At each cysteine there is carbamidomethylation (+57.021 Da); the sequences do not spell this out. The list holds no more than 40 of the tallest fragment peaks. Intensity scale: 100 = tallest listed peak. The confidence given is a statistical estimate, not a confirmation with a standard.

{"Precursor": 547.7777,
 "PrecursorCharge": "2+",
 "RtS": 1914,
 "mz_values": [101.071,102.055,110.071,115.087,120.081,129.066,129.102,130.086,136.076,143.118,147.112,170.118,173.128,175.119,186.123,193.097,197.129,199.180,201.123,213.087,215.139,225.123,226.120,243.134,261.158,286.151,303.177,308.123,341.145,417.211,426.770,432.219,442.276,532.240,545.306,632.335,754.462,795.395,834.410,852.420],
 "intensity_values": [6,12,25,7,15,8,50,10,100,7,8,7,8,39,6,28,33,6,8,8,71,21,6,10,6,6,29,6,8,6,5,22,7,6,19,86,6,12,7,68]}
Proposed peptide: ELGYSLEQR, probability 0.99
Calculated mass: 1093.5404 Da; Explained intensity: 67%; Backbone bonds with an ion: 7 of 8; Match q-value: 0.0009; Neutral mass: 1093.541 Da; Order taken from the database: E1-L2
Interpreted peaks: y1 = 175.119, y2 = 303.177, y3 = 432.219, y4 = 545.306, y5 = 632.335, y6 = 795.395, y7 = 852.420, b2 = 243.134, y2-17 = 286.151, y7-18 = 834.410, b2-18 = 225.123, b5-18 = 532.240, a1 = 102.055, a2 = 215.139, int. SL-28 = 173.128, int. SL = 201.123, int. GYS = 308.123, immonium Q = 101.071, immonium Y = 136.076

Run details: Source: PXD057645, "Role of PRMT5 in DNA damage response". The sample derives from Homo sapiens. Digestion of the proteins employed trypsin. Fragmentation: HCD; instrument: Orbitrap Exploris 240.